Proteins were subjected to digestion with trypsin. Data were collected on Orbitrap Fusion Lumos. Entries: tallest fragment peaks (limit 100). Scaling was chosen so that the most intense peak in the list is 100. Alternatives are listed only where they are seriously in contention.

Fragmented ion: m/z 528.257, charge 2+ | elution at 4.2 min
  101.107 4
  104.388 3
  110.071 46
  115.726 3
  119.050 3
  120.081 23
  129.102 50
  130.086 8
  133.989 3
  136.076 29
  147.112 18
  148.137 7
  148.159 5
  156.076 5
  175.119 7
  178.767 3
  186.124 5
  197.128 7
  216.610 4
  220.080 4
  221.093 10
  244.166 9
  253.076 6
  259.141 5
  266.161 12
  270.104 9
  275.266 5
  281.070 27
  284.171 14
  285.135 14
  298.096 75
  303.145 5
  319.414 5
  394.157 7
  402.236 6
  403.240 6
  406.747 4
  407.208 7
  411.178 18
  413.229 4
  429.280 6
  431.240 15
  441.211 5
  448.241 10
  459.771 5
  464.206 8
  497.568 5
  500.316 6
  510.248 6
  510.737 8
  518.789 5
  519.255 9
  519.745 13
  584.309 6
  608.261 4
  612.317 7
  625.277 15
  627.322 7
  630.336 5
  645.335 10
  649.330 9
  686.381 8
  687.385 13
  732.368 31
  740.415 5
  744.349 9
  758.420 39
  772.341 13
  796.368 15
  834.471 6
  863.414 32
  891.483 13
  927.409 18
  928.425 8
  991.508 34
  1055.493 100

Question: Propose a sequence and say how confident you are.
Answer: C[Carbamidomethyl]HIVDFHK, secure

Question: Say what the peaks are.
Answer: 101.11: imm K | 110.07: imm H | 120.08: imm F | 129.10: y1-H2O | 130.09: y1-NH3 | 147.11: y1 | 266.16: y2-H2O | 270.10: a2 | 284.17: y2 | 298.10: b2 | 411.18: b3 | 413.23: y3-H2O | 431.24: y3 | 448.24: y7 2+ | 510.25: b4 | 519.26: precursor-H2O 2+ | 519.75: precursor-NH3 2+ | 625.28: b5 | 627.32: y5-H2O | 645.34: y5 | 740.42: y6-H2O | 744.35: a6 | 758.42: y6 | 772.34: b6

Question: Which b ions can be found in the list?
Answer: b2, b3, b4, b5 and b6.

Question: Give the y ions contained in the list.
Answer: y1, y2, y3, y5, y6 and y7.

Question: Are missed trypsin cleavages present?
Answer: Missed sites: 0.